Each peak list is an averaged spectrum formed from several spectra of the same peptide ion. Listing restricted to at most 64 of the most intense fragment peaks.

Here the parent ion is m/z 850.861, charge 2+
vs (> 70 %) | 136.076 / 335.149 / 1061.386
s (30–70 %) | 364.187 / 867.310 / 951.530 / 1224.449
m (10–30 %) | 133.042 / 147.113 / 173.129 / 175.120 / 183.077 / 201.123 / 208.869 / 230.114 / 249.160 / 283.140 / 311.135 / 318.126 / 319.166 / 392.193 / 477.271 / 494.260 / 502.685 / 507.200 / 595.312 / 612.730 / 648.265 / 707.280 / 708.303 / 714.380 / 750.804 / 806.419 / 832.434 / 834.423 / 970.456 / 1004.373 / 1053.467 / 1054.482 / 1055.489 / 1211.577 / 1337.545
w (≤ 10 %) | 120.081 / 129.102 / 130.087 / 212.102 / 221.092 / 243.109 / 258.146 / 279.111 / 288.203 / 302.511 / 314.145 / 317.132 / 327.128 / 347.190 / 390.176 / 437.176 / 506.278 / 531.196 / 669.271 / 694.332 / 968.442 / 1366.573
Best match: SLYLYGHC(+57.02)AEGDC(+57.02)R (99%)
Modifications: carbamidomethylation on C8 and carbamidomethylation on C13
Formula: C71H105N21O24S2
Monoisotopic mass: 1699.7083 Da
Share of listed intensity explained: 59%
Backbone bonds with an ion: 10 of 13
From protein: Ferric uptake regulation protein (fur, P0A9A9)
Taxon: Escherichia coli
Order taken from the database: S1-L2, A9-E10, G11-D12
Peaks accounted for: y(1) +R 175.120; y(2) +C(+57.02) 335.149; y(4) +GD 507.200; y(6) +AE 707.280; y(7) +C(+57.02) 867.310; y(8) +H 1004.373; y(8)++ 502.685; y(9) +G 1061.386; y(9)++ 531.196; y(10) +Y 1224.449; y(10)++ 612.730; y(11) +L 1337.545; y(11)++ 669.271; y(12)++ +Y 750.804; b(2) +SL 201.123; b(3) +Y 364.187; b(4) +L 477.271; b(7) +YGH 834.423; b(12) 1366.573; y(2)-NH3 318.126; a(2) 173.129; a(7) 806.419; int(YG) 221.092; imm. C(cam) 133.042; imm. Y 136.076

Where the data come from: The sample material stems from Escherichia coli. Fragmentation technique: HCD.